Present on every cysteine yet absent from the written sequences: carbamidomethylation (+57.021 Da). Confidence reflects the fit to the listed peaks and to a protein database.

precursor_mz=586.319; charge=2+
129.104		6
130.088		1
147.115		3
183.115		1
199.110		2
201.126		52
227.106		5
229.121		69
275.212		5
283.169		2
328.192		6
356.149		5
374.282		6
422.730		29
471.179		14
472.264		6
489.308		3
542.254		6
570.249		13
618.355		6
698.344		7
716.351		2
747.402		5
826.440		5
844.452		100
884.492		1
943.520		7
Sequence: DLVPEEDVKK
Assignment confidence: confident
Calculated mass: 1170.6132 Da | Bond coverage: 8 of 9 | Precursor neutral mass: 1170.623 Da
Fragment assignments:
y1-H2O 129.104
y1-NH3 130.088
y1 147.115
int(PE-CO) 199.110
a2 201.126
int(PE) 227.106
b2 229.121
y2 275.212
b3 328.192
int(PEE) 356.149
y3 374.282
y7^2 422.730
int(PEED) 471.179
y8^2 472.264
y4 489.308
int(PEEDV) 570.249
y5 618.355
int(PEEDVK) 698.344
y6 747.402
y7-H2O 826.440
y7 844.452
y8 943.520

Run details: Sample species: Homo sapiens. Ions fragmented via HCD.